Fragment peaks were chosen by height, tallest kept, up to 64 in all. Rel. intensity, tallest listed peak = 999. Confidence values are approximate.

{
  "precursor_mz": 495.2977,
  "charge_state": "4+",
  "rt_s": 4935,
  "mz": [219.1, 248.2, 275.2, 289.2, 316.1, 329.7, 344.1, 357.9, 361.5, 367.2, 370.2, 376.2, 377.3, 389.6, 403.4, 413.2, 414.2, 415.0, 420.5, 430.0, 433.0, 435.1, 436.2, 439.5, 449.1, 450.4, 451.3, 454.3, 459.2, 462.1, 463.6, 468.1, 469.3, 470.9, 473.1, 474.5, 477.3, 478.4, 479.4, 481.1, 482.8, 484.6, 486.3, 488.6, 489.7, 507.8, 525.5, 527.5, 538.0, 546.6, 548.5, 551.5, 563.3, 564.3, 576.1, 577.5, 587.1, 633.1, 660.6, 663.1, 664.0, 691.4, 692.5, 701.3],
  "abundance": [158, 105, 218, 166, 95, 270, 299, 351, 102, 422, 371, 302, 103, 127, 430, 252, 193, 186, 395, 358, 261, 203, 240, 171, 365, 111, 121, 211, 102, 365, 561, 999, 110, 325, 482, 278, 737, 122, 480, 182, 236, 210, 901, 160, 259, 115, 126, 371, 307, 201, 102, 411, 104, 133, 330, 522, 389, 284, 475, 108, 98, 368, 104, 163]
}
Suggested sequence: [TMT6plex]-HPLHLLIPHGAFQIR
Chance of being right: 95%
Also possible: none
Modified residues: a TMT 6/10/11-plex tag on the N-terminus | Elemental formula: C91[13C]4H149N26[15N]O19 | Precursor error: -0.5 ppm | Source protein: RNA ligase 1 (RLIG1, Q8N999) | Observed mass: 1977.162 Da | Order not fixed by the main ion series: P2-L3, P8-H9, G10-A11, F12-R15
Fragment matches: 563.3 [y4], 691.4 [y6], 463.6 [y8^2], 633.1 [y11^2], 701.3 [y12^2], 468.1 [y12^3], 367.2 [b1], 577.5 [b3], 289.2 [b3^2], 357.9 [b4^2], 470.9 [b6^2], 527.5 [b7^2], 436.2 [a2], 576.1 [b8^2 or y10^2], 692.5 [y6 M+1]

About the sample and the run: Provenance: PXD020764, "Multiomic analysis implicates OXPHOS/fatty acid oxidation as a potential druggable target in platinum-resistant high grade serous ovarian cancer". Material from Homo sapiens was analysed. Experimental condition: material: cells; health: high grade serous ovarian cancer; extract: acetyl-lysine peptide enrichment (acetylome); multiplexed conditions: cell line pairs (platinum-sensitive and resistant), carboplatin 8 h, 24 h or vehicle, plus bridge channel. Proteins were proteolysed with trypsin. The mass spectrometer used was Orbitrap Fusion, with CID as the fragmentation method. Low-resolution MS/MS; allow 0.5 m/z on fragment masses.